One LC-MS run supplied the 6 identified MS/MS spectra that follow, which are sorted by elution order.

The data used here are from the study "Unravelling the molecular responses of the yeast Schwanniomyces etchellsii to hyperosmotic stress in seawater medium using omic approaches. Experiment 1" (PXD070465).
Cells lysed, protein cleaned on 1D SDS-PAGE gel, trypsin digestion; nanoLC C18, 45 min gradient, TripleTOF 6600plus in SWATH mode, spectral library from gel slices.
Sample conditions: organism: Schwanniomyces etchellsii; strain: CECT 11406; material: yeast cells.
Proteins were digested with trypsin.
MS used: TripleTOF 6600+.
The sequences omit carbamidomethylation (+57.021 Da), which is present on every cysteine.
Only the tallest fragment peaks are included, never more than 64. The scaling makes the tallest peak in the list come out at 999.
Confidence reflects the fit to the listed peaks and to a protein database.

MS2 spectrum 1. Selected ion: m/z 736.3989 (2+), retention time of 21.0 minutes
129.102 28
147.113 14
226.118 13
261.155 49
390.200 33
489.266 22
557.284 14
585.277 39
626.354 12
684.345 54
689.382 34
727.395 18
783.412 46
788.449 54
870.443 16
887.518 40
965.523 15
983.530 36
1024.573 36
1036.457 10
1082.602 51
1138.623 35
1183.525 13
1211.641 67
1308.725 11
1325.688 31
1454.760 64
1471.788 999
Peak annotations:
| m/z | ion |
|---|---|
| 147.113 | y1 +K |
| 261.155 | y2 +N |
| 390.200 | y3 +E |
| 489.266 | y4 +V |
| 689.382 | y6 +SL |
| 788.449 | y7 +V |
| 887.518 | y8 +V |
| 1024.573 | y9 +H |
| 1138.623 | y10 +N |
| 626.354 | y11(2+) +L |
| 1308.725 | y12 +G |
| 585.277 | b5 |
| 684.345 | b6 +V |
| 783.412 | b7 +V |
| 870.443 | b8 +S |
| 983.530 | b9 +L |
| 1082.602 | b10 +V |
| 1211.641 | b11 +E |
| 1325.688 | b12 +N |
| 129.102 | y1-H2O |
| 965.523 | b9-H2O |
| 557.284 | a5 |
| 727.395 | p-H2O(2+) |
| 1471.788 | p |
Possible identities: {"YGLNHVVSLVENK": "99%"}
Stretches of unproven order: none

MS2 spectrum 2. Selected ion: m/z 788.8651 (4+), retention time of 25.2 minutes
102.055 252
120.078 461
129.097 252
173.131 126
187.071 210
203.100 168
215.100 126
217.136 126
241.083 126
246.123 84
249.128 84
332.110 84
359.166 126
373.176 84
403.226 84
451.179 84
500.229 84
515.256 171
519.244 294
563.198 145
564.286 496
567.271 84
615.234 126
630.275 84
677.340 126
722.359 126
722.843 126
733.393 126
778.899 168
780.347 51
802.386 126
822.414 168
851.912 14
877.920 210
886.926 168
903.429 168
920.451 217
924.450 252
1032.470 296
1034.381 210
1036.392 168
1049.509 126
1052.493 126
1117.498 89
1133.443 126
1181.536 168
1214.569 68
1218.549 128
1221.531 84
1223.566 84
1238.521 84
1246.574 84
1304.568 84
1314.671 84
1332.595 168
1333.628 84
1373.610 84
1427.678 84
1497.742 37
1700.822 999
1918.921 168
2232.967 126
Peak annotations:
| m/z | ion |
|---|---|
| 564.286 | y5 |
| 920.451 | y8 +ENI |
| 1049.509 | y9 +E |
| 722.359 | b13(2+) |
| 778.899 | b14(2+) +L |
| 822.414 | b15(2+) +S |
| 886.926 | b16(2+) +E |
| 1052.493 | b19(2+) +ESD |
| 2232.967 | b20 +E |
| 1181.536 | b21(2+) +E |
| 903.429 | y8-NH3 |
| 1032.470 | y9-NH3 |
| 877.920 | b16-H2O(2+) |
| 332.110 | ESD internal |
| 102.055 | imm E |
| 120.078 | imm F |
Possible identities: {"KTGEPLFSSHMLDLSEESDEENIGTCVK": "90%"}
Stretches of unproven order: K1-D13, E17-D19, N22-I23, G24-K28

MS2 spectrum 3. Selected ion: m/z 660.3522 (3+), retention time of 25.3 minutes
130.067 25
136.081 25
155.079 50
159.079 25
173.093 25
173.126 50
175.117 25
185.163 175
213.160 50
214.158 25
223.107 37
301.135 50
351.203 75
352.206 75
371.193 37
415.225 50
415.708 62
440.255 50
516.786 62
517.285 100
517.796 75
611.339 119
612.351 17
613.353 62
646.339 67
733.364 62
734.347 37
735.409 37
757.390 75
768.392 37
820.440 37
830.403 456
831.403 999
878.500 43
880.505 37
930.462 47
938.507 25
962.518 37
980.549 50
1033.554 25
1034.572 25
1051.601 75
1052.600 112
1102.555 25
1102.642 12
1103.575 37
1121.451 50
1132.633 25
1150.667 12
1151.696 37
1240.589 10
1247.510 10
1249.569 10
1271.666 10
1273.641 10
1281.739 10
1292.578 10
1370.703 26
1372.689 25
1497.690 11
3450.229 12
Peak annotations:
| m/z | ion |
|---|---|
| 175.117 | y1 +R |
| 830.403 | y7 |
| 415.708 | y7(2+) |
| 1271.666 | y12 |
| 213.160 | b2 +LV |
| 415.225 | b4 +SD |
| 611.339 | b6 +PV |
| 878.500 | b9 +PGI |
| 185.163 | a2 |
| 351.203 | PVPG internal |
| 440.255 | PGITA internal |
Possible identities: {"LVSDPVPGITAVPSEDNLR": "90%"}
Stretches of unproven order: L1-V2, S3-D4, P5-V6, G8-I9, T10-V12, P13-L18

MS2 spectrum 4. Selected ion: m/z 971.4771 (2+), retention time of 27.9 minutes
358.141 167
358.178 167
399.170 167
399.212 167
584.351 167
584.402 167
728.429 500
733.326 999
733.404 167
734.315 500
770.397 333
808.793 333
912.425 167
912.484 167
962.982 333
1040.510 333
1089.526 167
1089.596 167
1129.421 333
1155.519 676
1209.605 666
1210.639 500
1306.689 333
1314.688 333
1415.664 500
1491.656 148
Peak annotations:
| m/z | ion |
|---|---|
| 733.326 | y6 |
| 1040.510 | y9 +GHI |
| 1155.519 | y10 +D |
| 1415.664 | y12 +FL |
| 1209.605 | b11 |
| 1306.689 | b12 +P |
| 770.397 | b7-NH3 |
| 962.982 | p-NH3(2+) |
Possible identities: {"EGINIFLDGHIPSENMR": "90%"}
Stretches of unproven order: E1-I5, F6-L7, G9-I11, S13-R17

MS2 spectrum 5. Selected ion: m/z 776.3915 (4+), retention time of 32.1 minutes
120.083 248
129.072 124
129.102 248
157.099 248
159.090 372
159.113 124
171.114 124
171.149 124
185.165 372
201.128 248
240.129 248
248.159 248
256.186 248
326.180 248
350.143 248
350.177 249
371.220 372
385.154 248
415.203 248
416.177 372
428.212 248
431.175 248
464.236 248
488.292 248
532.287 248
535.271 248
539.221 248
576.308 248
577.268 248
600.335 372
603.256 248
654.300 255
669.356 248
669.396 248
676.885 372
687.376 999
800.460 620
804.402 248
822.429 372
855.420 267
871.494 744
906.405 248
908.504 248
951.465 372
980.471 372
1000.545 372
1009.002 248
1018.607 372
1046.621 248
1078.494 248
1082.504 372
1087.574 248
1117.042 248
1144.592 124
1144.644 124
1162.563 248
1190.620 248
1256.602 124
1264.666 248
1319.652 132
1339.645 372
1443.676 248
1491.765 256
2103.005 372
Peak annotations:
| m/z | ion |
|---|---|
| 822.429 | y7 |
| 951.465 | y8 +E |
| 1264.666 | y11 +TVL |
| 804.402 | y14(2+) +VED |
| 2103.005 | y19 |
| 600.335 | b6 |
| 687.376 | b7 +S |
| 800.460 | b8 +I |
| 871.494 | b9 +A |
| 1000.545 | b10 +E |
| 1087.574 | b11 +S |
| 1144.592 | b12 +G |
| 1190.620 | b23(2+) |
| 129.102 | y1-H2O |
| 576.308 | y5-H2O |
| 669.356 | b7-H2O |
| 1319.652 | b25-H2O(2+) |
| 120.083 | imm F |
Possible identities: {"ARGTITSIAESGSYTVEDTVLEVEFDGKK": "90%"}
Stretches of unproven order: A1-T6, S13-T15, V16-D18, T19-L21, E24-K29

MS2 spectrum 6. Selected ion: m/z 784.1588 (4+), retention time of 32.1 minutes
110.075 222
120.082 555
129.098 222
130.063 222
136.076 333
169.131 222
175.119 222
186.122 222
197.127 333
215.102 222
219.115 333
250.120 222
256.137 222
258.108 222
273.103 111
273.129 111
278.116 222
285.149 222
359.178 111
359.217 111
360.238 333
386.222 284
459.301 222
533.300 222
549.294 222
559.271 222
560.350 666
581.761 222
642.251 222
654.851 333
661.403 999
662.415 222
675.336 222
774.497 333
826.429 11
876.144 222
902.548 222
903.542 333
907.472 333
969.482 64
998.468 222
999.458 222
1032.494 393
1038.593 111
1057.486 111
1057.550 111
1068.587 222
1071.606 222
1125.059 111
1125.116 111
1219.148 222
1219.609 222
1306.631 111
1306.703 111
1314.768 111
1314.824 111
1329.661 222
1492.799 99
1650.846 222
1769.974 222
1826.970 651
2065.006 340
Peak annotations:
| m/z | ion |
|---|---|
| 175.119 | y1 +R |
| 360.238 | y3 +GK |
| 459.301 | y4 +V |
| 560.350 | y5 +T |
| 661.403 | y6 +T |
| 774.497 | y7 +L |
| 902.548 | y8 +Q |
| 1769.974 | y15 |
| 1826.970 | y16 +G |
| 1068.587 | y19(2+) +PVL |
| 1125.116 | y20(2+) +L |
| 219.115 | b2 +FA |
| 642.251 | b5 +MEY |
| 998.468 | b8 +KDL |
| 826.429 | b14(2+) |
| 1032.494 | b17(2+) +HFQ |
| 1329.661 | b23-NH3(2+) |
| 186.122 | GK internal |
| 197.127 | PV internal |
| 120.082 | imm F |
| 136.076 | imm Y |
Possible identities: {"FAMEYKDLPVLGWTHFQPAQLTTVGKR": "99%"}
Stretches of unproven order: F1-A2, M3-Y5, K6-D7, P9-L11, W13-T14, H15-Q17, P18-A19, G25-K26